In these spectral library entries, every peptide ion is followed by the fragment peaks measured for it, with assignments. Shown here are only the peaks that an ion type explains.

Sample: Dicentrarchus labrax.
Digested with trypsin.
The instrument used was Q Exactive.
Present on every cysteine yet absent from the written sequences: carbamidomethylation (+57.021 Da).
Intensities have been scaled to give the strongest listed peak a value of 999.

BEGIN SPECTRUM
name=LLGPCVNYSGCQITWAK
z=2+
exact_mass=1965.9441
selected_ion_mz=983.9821
m/e        INTENSITY  label
136.076    132        imm. Y
147.113    271        y1
155.081    243        internal GP
159.092    138        imm. W
199.181    373        a2
218.150    262        y2
227.175    145        b2
258.091    174        internal PC
268.165    116        internal LGP
288.135    99         internal TW
315.112    624        internal GPC
357.159    117        internal PCV
404.230    424        y3
414.181    163        internal GPCV
471.201    140        internal PCVN
505.275    532        y4
746.415    114        y6
870.899    145        y15(2+)
963.473    386        y8
1050.505   706        y9
1213.558   548        y10
1327.610   999        y11
1426.687   297        y12
END SPECTRUM
How sure: 99%

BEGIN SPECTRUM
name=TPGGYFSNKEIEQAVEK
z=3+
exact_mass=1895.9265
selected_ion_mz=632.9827
m/e        INTENSITY  label
136.076    571        imm. Y
147.113    514        y1
155.081    329        internal PG
171.113    999        a2
199.108    395        b2
201.123    214        internal VE-CO
212.103    334        internal PGG
215.139    572        internal EI-CO
229.118    182        internal VE
238.118    143        b3-H2O
240.097    118        internal EQ-H2O
243.133    90         internal EI
256.128    87         b3
258.109    85         internal EQ
258.145    652        y2-H2O
276.155    550        y2
278.113    194        internal GGY
295.140    97         b4-H2O
299.171    81         internal QAV
311.135    121        internal EQA-H2O
313.151    250        b4
329.145    94         internal EQA
371.192    83         internal IEQ
375.166    242        internal PGGY
375.223    269        y3
428.214    86         internal EQAV
442.229    88         internal IEQA
446.261    330        y4
448.218    98         a5
458.202    96         b5-H2O
476.213    85         b5
522.234    232        internal PGGYF
532.246    88         b10-H2O(2+)
556.309    105        y5-H2O
557.290    136        y5-NH3
574.318    297        y5
599.300    489        y16(3+)
605.271    110        b6-H2O
637.832    146        y11(2+)
685.352    132        y6-H2O
703.361    666        y6
711.373    129        y12(2+)
711.873    192        y12(2+) iso1
792.899    85         y13(2+)
793.401    95         y13(2+) iso1
816.445    890        y7
821.407    140        y14(2+)
821.910    203        y14(2+) iso1
841.410    243        y15-NH3(2+)
849.919    850        y15(2+)
898.450    172        y16(2+)
927.479    118        y8-H2O
945.488    703        y8
1073.585   146        y9
1274.656   134        y11
1275.662   139        y11 iso1
END SPECTRUM
How sure: 99%

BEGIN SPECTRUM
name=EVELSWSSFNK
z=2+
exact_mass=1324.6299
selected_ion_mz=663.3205
m/e        INTENSITY  label
102.055    362        a1
120.081    978        imm. F
129.102    487        y1-H2O
130.086    145        y1-NH3
147.113    257        y1
159.092    223        imm. W
201.123    999        a2
211.108    355        b2-H2O
215.139    76         internal EL-CO
225.123    48         internal EL-H2O
229.118    226        b2
243.134    83         internal EL
244.129    62         y2-NH3
261.156    176        y2
274.120    197        internal SW
330.166    45         a3
340.149    190        b3-H2O
358.161    164        b3
408.224    113        y3
495.257    143        y4
582.288    340        y5
768.366    182        y6
855.398    445        y7
968.483    142        y8
1097.526   113        y9
END SPECTRUM
How sure: 99%